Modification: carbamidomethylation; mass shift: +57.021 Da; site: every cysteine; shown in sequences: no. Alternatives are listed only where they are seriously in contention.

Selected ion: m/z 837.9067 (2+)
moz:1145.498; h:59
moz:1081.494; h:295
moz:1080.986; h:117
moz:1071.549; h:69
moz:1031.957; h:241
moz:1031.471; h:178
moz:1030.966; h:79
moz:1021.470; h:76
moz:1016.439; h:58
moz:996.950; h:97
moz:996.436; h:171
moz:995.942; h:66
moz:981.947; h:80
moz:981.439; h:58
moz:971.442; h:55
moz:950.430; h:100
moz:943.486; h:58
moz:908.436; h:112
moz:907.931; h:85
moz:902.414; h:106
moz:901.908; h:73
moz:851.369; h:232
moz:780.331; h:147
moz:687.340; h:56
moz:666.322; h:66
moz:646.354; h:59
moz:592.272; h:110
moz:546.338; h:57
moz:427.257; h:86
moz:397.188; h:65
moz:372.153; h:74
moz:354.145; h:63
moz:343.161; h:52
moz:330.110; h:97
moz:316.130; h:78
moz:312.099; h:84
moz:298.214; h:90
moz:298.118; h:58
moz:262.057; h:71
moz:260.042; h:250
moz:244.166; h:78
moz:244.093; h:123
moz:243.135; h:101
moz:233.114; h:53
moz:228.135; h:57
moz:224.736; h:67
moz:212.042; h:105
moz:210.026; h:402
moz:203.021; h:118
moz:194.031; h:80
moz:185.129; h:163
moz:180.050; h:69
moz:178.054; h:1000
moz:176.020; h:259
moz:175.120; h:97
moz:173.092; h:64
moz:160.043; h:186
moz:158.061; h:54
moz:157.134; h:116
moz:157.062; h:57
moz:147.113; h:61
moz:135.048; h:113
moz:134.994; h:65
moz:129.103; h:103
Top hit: ALIEMEKQQQDQVD
How sure: probable
Formula: C69H115N19O27S
Theoretical neutral mass: 1673.7931 Da
Backbone bonds with an ion: 7 of 13
Protein match: Non-POU domain-containing octamer-binding protein (NONO, Q15233)
Precursor neutral mass: 1673.799 Da
Peptide ends: one end was not made by the enzyme
Peak identities: {"157.134": "a2", "185.129": "b2", "233.114": "y2", "298.214": "b3", "343.161": "y3-H2O", "427.257": "b4", "687.340": "b6", "943.486": "b8", "971.442": "y8-NH3", "1071.549": "b9"}

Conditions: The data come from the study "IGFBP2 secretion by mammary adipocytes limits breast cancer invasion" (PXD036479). The biological material was derived from Homo sapiens. Sample details: material: conditioned medium; extract: GFP-trap immunoprecipitation after DTBP cross-linking. The peptides result from digestion with trypsin. Precursors were fragmented using HCD; instrument: Q Exactive HF.